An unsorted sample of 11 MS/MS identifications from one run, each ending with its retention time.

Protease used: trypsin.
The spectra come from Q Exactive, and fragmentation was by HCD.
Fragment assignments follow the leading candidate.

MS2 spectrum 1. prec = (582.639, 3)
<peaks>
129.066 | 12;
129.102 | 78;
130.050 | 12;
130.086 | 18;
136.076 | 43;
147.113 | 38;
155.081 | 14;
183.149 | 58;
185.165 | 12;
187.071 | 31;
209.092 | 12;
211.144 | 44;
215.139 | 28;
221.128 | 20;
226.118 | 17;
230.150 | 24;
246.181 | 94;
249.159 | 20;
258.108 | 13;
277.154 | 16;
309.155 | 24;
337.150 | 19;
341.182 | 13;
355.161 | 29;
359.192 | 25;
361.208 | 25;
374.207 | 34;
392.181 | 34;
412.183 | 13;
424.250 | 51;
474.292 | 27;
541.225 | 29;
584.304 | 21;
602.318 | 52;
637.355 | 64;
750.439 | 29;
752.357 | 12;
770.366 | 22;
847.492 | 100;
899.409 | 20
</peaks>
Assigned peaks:
* 129.066 = internal-GA
* 129.102 = y1-H2O
* 130.086 = y1-NH3
* 136.076 = immonium Y
* 147.113 = y1
* 155.081 = internal-PG
* 183.149 = internal-PL-CO
* 187.071 = internal-EG
* 211.144 = internal-PL
* 226.118 = internal-PGA
* 230.150 = b2
* 246.181 = y2
* 249.159 = internal-LY-CO
* 258.108 = internal-GAE
* 277.154 = internal-LY
* 341.182 = b3-H2O
* 355.161 = internal-EPGA
* 359.192 = b3
* 361.208 = y3
* 374.207 = internal-PLY
* 392.181 = internal-YLD
* 412.183 = internal-PGAEG
* 424.250 = y7^2
* 474.292 = y4
* 541.225 = internal-PGAEGE
* 584.304 = b6
* 602.318 = internal-PLYLD
* 637.355 = y5
* 750.439 = y6
* 752.357 = b8-H2O
* 770.366 = b8
* 847.492 = y7
* 899.409 = b9
Peptide: TKEPGAEGEPLYLDVK
Probability: 99%
Recorded at 18.2 min

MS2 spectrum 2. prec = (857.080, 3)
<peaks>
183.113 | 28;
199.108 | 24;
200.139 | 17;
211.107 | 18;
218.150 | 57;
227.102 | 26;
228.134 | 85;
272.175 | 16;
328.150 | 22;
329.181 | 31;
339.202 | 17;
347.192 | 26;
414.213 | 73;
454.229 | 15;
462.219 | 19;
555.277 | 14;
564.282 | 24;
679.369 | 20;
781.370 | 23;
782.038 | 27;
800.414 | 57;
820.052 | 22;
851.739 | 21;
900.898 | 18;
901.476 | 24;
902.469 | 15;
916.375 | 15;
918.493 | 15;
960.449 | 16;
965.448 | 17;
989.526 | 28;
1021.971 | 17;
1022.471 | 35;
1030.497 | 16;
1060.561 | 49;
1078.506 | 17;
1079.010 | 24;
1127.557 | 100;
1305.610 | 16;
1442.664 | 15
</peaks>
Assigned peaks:
* 199.108 = internal-TP
* 200.139 = a2
* 211.107 = b2-NH3
* 218.150 = y2
* 227.102 = internal-PE
* 228.134 = b2
* 328.150 = internal-PET
* 329.181 = y3-H2O
* 339.202 = internal-PIQ
* 347.192 = y3
* 414.213 = b3
* 454.229 = internal-PIQD
* 462.219 = y4
* 555.277 = y10-H2O^2
* 564.282 = y10^2
* 781.370 = y19^3
* 800.414 = y7
* 900.898 = y15^2
* 1021.971 = y17^2
* 1022.471 = y17^2 iso1
* 1030.497 = y9
* 1078.506 = y18^2
* 1079.010 = y18^2 iso1
* 1127.557 = y10
* 1305.610 = b10
* 1442.664 = b11
Peptide: LNWLNKYDEEHPETPIQDEAK
Probability: 99%
Recorded at 20.6 min

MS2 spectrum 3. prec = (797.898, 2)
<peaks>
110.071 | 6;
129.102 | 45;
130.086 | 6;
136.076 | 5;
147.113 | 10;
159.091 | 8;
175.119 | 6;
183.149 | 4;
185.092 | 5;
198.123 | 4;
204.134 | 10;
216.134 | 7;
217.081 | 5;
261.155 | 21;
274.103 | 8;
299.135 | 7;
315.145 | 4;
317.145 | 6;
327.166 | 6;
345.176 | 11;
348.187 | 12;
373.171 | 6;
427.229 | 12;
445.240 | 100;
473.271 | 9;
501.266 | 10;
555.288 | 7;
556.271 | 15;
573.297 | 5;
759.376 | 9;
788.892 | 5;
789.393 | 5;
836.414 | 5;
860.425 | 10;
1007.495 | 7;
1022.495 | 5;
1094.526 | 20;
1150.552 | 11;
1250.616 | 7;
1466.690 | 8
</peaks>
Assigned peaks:
* 129.102 = y1-H2O
* 130.086 = y1-NH3
* 147.113 = y1
* 159.091 = immonium W
* 185.092 = internal-PS
* 198.123 = b2-H2O
* 204.134 = y2
* 216.134 = b2
* 217.081 = internal-SE
* 261.155 = y3
* 274.103 = internal-SEG
* 299.135 = internal-PSGG
* 315.145 = internal-WQ
* 327.166 = b3-H2O
* 345.176 = b3
* 348.187 = y4
* 373.171 = internal-SEGV
* 427.229 = y5-H2O
* 445.240 = y5
* 473.271 = a5
* 501.266 = b5
* 555.288 = y6-H2O
* 556.271 = y6-NH3
* 573.297 = y6
* 759.376 = y7
* 788.892 = precursor-H2O^2
* 789.393 = precursor-H2O^2 iso1
* 836.414 = b8
* 860.425 = y8
* 1007.495 = y9
* 1022.495 = b9
* 1094.526 = y10
* 1150.552 = b10
* 1250.616 = y12
* 1466.690 = y14
Peptide: KSEGVSFTWQPSGGK
Probability: 99%
Recorded at 17.3 min

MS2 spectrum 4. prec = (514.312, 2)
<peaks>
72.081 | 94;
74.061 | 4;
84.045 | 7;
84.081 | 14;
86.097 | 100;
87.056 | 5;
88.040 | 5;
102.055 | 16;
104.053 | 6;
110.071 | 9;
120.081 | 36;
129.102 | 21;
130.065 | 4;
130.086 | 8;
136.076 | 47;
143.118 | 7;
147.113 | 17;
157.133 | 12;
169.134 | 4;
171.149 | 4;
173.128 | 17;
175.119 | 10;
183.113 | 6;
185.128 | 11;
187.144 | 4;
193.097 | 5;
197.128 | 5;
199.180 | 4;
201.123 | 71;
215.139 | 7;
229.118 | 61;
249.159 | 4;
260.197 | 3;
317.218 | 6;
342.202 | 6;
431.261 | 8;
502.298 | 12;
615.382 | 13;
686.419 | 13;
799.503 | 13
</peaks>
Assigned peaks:
* 72.081 = immonium V
* 84.045 = immonium E-H2O
* 84.081 = immonium K-NH3
* 86.097 = immonium L/I
* 87.056 = immonium N
* 102.055 = immonium E
* 129.102 = y1-H2O
* 130.086 = y1-NH3
* 147.113 = y1
* 157.133 = internal-LA-CO
* 185.128 = internal-LA
* 201.123 = a2
* 229.118 = b2
* 260.197 = y2
* 317.218 = y3
* 342.202 = b3
* 431.261 = y4
* 502.298 = y5
* 615.382 = y6
* 686.419 = y7
* 799.503 = y8
Peptide: VELALANGLK
Probability: 99%
Recorded at 22.6 min

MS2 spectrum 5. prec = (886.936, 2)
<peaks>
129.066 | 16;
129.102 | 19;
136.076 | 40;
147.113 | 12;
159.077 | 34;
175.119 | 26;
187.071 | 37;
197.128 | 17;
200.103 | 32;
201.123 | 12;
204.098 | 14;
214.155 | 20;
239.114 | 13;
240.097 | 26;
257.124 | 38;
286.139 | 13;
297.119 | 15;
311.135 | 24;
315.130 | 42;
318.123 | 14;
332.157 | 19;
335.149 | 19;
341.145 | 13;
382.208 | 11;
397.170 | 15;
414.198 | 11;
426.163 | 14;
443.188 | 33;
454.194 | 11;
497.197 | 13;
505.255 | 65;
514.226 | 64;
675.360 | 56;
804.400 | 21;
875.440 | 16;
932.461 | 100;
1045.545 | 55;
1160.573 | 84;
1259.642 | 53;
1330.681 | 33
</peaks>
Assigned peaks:
* 129.066 = internal-GA
* 159.077 = a2
* 175.119 = y1
* 187.071 = b2
* 200.103 = internal-AQ
* 257.124 = internal-QQ
* 286.139 = internal-AVD
* 297.119 = b3-H2O
* 315.130 = b3
* 318.123 = y2-NH3
* 335.149 = y2
* 414.198 = internal-QAVD
* 426.163 = b4-NH3
* 443.188 = b4
* 497.197 = b5-NH3
* 505.255 = y4
* 514.226 = b5
* 675.360 = y6
* 804.400 = y7
* 875.440 = y8
* 932.461 = y9
* 1045.545 = y10
* 1160.573 = y11
* 1259.642 = y12
* 1330.681 = y13
Peptide: DAQQAVDLGAEGIGLC(cam)R
Probability: 99%
Recorded at 32.8 min

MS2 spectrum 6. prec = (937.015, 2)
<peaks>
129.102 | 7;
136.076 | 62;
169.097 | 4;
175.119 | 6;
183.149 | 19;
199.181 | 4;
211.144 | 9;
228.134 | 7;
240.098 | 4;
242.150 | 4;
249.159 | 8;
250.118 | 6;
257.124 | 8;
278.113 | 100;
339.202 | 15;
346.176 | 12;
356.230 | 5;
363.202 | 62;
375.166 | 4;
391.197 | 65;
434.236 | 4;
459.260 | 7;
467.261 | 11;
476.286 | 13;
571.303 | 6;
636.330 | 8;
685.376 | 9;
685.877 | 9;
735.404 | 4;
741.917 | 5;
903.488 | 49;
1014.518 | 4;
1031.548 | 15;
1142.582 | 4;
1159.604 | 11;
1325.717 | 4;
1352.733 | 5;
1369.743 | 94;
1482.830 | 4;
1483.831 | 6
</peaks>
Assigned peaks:
* 136.076 = immonium Y
* 169.097 = internal-PA
* 175.119 = y1
* 183.149 = internal-IP-CO
* 211.144 = internal-IP
* 242.150 = internal-IQ
* 250.118 = a3
* 257.124 = internal-QQ
* 278.113 = b3
* 339.202 = internal-PIQ
* 363.202 = a4
* 391.197 = b4
* 434.236 = y4
* 467.261 = internal-PIQQ
* 571.303 = y11-H2O^2
* 636.330 = y6
* 685.376 = y13^2
* 685.877 = y13^2 iso1
* 735.404 = y7
* 741.917 = y14^2
* 903.488 = y9
* 1014.518 = y10-NH3
* 1031.548 = y10
* 1142.582 = y11-NH3
* 1159.604 = y11
* 1369.743 = y13
* 1482.830 = y14
* 1483.831 = y14 iso1
Peptide: GGYIIPIQQPAVTTTASR
Probability: 99%
Recorded at 28.7 min

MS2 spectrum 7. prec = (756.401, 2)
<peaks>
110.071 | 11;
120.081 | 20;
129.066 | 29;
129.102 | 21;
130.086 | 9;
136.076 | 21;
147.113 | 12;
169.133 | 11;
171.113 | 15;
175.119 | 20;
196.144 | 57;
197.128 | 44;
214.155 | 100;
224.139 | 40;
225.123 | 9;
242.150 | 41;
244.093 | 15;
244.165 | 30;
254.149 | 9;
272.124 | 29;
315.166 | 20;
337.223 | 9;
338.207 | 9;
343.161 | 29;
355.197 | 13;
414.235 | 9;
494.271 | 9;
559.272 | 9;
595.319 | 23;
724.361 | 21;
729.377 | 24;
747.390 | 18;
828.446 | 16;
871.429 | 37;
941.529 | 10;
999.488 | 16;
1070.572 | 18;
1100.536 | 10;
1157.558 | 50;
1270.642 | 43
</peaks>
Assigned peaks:
* 120.081 = immonium F
* 171.113 = internal-IG
* 175.119 = y1
* 214.155 = a2
* 224.139 = b2-H2O
* 225.123 = b2-NH3
* 242.150 = b2
* 337.223 = b3-H2O
* 338.207 = b3-NH3
* 494.271 = y4
* 595.319 = y5
* 724.361 = y6
* 747.390 = precursor-H2O^2
* 871.429 = y7
* 999.488 = y8
* 1100.536 = y9
* 1157.558 = y10
* 1270.642 = y11
Peptide: QIIGTQFETTFAR
Probability: 99%
Recorded at 29.0 min

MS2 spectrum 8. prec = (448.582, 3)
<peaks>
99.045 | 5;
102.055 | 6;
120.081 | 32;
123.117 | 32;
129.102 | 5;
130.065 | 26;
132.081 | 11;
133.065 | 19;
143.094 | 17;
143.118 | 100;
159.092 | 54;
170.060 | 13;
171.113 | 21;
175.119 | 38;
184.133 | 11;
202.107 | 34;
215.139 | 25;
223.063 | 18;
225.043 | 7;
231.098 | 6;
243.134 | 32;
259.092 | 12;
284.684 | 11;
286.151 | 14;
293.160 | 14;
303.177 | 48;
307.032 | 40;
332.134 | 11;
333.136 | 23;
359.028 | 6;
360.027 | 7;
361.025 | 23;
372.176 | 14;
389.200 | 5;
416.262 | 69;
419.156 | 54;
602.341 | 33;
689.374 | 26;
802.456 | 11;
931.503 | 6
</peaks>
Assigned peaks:
* 102.055 = immonium E
* 143.118 = a2
* 159.092 = immonium W
* 171.113 = b2
* 175.119 = y1
* 215.139 = internal-LE-CO
* 231.098 = internal-EE-CO
* 243.134 = internal-LE
* 259.092 = internal-EE
* 286.151 = y2-NH3
* 293.160 = y4-NH3^2
* 303.177 = y2
* 372.176 = internal-LEE
* 416.262 = y3
* 602.341 = y4
* 689.374 = y5
* 802.456 = y6
* 931.503 = y7
Peptide: GLLEELSWLQR
Probability: 99%
Recorded at 50.0 min

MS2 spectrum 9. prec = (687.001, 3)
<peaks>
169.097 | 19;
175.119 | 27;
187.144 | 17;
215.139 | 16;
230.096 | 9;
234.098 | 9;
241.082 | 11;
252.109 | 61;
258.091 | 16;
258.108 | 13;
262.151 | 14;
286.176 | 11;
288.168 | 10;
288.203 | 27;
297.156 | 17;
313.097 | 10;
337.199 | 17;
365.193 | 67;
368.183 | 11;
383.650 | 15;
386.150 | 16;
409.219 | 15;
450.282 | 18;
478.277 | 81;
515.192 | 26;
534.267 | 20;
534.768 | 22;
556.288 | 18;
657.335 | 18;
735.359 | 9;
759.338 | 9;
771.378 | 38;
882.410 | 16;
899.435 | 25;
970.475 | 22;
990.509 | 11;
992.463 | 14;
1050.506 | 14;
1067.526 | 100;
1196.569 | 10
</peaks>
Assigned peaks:
* 169.097 = internal-PA
* 175.119 = y1
* 230.096 = internal-PC(cam)-CO
* 234.098 = b3-H2O
* 252.109 = b3
* 258.091 = internal-PC(cam)
* 258.108 = internal-QE
* 262.151 = y2
* 288.168 = b6^2
* 297.156 = internal-PAQ
* 337.199 = a4
* 365.193 = b4
* 368.183 = b7^2
* 386.150 = internal-PC(cam)Q
* 409.219 = y3
* 450.282 = a5
* 478.277 = b5
* 515.192 = internal-PC(cam)QE
* 534.267 = y9^2
* 534.768 = y9^2 iso1
* 556.288 = y4
* 657.335 = y5
* 735.359 = b7
* 771.378 = y6
* 882.410 = y7-NH3
* 899.435 = y7
* 970.475 = y8
* 992.463 = b9
* 1050.506 = y9-NH3
* 1067.526 = y9
* 1196.569 = y10
Peptide: GGHILPC(cam)QEPAQNTFFSR
Probability: 99%
Recorded at 20.8 min

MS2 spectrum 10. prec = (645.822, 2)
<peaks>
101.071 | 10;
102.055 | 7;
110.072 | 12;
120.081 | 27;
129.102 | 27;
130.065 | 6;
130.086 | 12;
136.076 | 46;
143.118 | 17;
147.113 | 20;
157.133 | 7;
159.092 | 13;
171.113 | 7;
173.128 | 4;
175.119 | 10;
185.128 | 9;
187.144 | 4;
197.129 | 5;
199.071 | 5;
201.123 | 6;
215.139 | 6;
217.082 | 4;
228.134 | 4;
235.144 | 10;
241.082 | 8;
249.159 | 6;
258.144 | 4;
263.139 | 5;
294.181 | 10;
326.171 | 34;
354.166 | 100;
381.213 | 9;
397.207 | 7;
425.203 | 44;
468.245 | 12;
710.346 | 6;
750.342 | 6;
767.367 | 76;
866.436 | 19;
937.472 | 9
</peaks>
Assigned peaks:
* 101.071 = immonium Q
* 102.055 = immonium E
* 120.081 = immonium F
* 129.102 = y1-H2O
* 130.086 = y1-NH3
* 143.118 = internal-AV-CO
* 147.113 = y1
* 157.133 = internal-IA-CO
* 171.113 = internal-AV
* 185.128 = internal-IA
* 228.134 = internal-AVG
* 241.082 = b2
* 294.181 = y2
* 326.171 = a3
* 354.166 = b3
* 381.213 = y3
* 397.207 = a4
* 425.203 = b4
* 468.245 = y4
* 710.346 = y6
* 750.342 = y7-NH3
* 767.367 = y7
* 866.436 = y8
* 937.472 = y9
Peptide: (pyro)-QEIAVGNQSSFK
Probability: 99%
Recorded at 23.6 min

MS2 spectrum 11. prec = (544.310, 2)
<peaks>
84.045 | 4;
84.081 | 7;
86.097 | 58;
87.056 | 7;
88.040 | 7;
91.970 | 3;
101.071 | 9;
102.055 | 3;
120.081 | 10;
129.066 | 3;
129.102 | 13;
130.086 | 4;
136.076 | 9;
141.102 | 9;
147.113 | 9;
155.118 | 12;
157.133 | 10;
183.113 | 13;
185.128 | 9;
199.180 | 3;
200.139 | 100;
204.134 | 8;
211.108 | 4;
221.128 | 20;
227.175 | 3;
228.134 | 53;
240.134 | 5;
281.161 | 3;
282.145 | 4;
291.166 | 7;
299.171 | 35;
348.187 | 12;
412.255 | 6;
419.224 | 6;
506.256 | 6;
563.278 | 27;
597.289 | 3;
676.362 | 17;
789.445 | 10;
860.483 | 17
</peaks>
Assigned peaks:
* 84.081 = immonium K-NH3
* 86.097 = immonium L/I
* 87.056 = a1
* 101.071 = internal-AG-CO
* 129.066 = internal-AG
* 129.102 = y1-H2O
* 130.086 = y1-NH3
* 147.113 = y1
* 157.133 = internal-IA-CO
* 185.128 = internal-IA
* 199.180 = internal-LL-CO
* 200.139 = a2
* 204.134 = y2
* 211.108 = b2-NH3
* 227.175 = internal-LL
* 228.134 = b2
* 281.161 = b3-H2O
* 282.145 = y7^2
* 291.166 = y3
* 299.171 = b3
* 348.187 = y4
* 412.255 = b4
* 419.224 = y5
* 506.256 = y6
* 563.278 = y7
* 676.362 = y8
* 789.445 = y9
* 860.483 = y10
Peptide: NIALLGSAGSGK
Probability: 99%
Recorded at 18.6 min